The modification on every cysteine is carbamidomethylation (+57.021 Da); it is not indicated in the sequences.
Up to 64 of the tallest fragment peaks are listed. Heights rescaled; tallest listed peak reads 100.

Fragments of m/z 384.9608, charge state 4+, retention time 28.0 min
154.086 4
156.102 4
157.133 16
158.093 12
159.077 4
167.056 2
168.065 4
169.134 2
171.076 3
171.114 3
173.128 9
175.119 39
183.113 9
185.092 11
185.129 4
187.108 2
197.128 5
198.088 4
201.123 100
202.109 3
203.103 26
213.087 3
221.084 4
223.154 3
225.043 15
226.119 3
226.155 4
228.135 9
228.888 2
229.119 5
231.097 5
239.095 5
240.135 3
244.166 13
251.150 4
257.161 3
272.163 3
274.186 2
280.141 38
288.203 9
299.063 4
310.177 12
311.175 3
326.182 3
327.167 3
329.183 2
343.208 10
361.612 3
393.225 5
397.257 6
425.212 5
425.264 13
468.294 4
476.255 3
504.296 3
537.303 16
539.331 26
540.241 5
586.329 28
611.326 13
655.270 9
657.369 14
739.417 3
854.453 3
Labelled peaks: y1 at 175.119 | y2 at 288.203 | y3 at 425.264 | y5 at 611.326 | y6 at 739.417 | y7 at 854.453 | y8^2 at 476.255 | b2 at 257.161 | y1-17 at 158.093 | b2-17 at 240.135 | b3-18 at 326.182 | b3-17 at 327.167 | int. QSL at 329.183
Candidates:
  KQSLEPDKADHIR (almost certain)
Molecular formula: C65H109N21O22
Calculated monoisotopic mass: 1535.8056 Da
Matched intensity: 18%
Bonds covered: 8 of 12
Protein's organism: Mus musculus
Precursor neutral mass: 1535.814 Da
Residues whose order the peaks leave open: K1-Q2, S3-E5, A9-D10

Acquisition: The sample was obtained from Mus musculus. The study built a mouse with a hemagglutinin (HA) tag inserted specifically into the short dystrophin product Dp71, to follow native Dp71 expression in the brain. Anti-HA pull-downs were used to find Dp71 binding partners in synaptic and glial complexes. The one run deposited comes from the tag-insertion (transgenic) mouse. Proteins were proteolysed with trypsin. Setup: Q Exactive, HCD.